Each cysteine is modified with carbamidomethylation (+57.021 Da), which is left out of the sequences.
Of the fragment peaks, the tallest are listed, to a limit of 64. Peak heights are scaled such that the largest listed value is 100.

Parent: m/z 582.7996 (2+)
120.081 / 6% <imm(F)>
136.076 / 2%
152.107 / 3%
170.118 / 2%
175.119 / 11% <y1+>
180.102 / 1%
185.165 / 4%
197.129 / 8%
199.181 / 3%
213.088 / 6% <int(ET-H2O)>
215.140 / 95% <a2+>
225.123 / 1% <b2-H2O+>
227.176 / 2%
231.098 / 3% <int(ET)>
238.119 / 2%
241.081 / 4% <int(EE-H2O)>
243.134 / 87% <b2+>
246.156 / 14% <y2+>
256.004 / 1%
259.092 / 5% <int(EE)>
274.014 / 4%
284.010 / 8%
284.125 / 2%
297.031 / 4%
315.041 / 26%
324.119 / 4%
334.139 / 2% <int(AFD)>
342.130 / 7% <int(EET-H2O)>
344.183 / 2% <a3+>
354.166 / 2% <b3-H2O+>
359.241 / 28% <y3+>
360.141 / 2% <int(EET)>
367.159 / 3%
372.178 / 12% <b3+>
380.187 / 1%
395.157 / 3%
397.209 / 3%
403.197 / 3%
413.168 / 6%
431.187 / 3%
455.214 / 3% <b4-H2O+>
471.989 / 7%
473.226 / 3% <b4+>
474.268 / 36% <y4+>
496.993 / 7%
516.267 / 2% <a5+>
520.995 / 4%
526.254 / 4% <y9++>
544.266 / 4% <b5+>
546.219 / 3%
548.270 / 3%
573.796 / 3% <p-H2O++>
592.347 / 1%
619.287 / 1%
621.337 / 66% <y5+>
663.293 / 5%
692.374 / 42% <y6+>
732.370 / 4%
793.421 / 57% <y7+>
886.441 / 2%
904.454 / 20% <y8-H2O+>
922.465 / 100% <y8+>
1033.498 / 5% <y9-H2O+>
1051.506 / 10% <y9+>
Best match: LEETAFDIAR
Confidence: 0.99
Other possibilities: none found
Modifications: none; Monoisotopic mass: 1163.5823 Da; Precursor mass error: +2.1 ppm; Cleavages seen: 9 of 9; Protein's organism: Homo sapiens; Measured neutral mass: 1163.585 Da; Order not shown by the fragments: none

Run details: The sample was prepared from Homo sapiens. Precursor fragmentation: HCD.